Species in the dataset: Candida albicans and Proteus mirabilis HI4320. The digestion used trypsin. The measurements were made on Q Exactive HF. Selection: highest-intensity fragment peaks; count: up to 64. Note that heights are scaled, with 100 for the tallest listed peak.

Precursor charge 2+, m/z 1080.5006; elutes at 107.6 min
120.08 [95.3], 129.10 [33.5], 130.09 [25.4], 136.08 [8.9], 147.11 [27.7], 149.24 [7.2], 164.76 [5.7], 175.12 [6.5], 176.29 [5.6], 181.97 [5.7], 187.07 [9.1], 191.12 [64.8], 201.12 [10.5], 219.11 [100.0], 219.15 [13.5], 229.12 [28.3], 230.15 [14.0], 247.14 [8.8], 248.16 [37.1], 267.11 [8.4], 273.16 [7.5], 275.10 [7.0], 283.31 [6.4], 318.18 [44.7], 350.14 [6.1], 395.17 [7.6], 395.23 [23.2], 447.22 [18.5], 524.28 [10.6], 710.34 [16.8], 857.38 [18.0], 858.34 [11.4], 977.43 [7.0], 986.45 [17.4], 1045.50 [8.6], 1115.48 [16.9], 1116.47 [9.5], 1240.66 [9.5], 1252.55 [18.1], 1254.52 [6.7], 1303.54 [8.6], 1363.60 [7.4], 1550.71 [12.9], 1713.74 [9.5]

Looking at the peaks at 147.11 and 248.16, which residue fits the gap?
A residue mass of 101.05, that of threonine (T), matches the observed gap of 101.05.

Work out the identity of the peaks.
  147.11 y1 +K
  248.16 y2 +T
  395.23 y3 +F
  524.28 y4 +E
  710.34 y6 +GE
  986.45 y8 +EF
  1115.48 y9 +E
  1252.55 y10 +H
  1550.71 y13 +GLQ
  857.38 y14^2+ +Y
  219.11 b2 +AF
  318.18 b3 +V
  447.22 b4 +E
  129.10 y1-H2O
  130.09 y1-NH3
  230.15 y2-H2O
  191.12 a2
  187.07 int(GE)
  201.12 int(VE-CO)
  219.15 int(FV-CO)
  229.12 int(VE)
  247.14 int(FV)
  267.11 int(HE)
  395.17 int(QHE)
  120.08 Imm-F
  136.08 Imm-Y

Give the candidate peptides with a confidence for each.
AFVEYGLQHEEFGEEFTK, 99%

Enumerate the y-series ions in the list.
y1, y2, y3, y4, y6, y8, y9, y10, y13 and y14.